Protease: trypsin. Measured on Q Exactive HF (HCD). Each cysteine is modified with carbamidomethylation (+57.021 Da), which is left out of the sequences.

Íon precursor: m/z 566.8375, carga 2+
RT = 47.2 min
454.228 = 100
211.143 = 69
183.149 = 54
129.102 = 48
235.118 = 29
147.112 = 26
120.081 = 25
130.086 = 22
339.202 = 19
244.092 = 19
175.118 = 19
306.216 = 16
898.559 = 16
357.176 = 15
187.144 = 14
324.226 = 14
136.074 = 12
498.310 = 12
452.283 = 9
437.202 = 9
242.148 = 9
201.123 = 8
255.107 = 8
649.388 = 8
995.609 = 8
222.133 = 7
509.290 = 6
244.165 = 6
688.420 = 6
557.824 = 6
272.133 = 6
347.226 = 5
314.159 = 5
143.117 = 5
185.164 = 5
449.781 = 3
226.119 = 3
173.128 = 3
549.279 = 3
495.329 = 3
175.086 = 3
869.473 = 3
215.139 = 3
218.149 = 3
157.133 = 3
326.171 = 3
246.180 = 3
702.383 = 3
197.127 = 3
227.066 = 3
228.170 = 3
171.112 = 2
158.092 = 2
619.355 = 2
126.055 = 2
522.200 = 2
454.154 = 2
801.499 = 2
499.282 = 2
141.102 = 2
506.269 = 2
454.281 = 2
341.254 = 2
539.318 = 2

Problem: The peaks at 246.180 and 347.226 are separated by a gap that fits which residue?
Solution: The gap equals 101.046 and corresponds to threonine (T), which has a residue mass of 101.048.

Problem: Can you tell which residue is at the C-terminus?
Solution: K (lysine).

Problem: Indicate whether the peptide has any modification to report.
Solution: No modification to report.

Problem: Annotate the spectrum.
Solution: y1 +K at 147.11; y2 +V at 246.18; y3 +T at 347.23; y6 +LLD at 688.42; y7 +L at 801.50; y8 +P at 898.56; y8 2+ at 449.78; y9 +P at 995.61; y9 2+ at 498.31; b2 +HP at 235.12; y1-H2O at 129.10; y1-NH3 at 130.09; y2-H2O at 228.17; b3-H2O at 314.16; b8-H2O at 869.47; p-H2O 2+ at 557.82; int PLL at 324.23; int PPLLLD at 649.39

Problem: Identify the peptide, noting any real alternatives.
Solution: HPPLLLDTVK [very strong, 99%]

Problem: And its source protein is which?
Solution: Peroxisomal membrane protein 11A (Pex11a, Q9Z211), residues 190 to 199.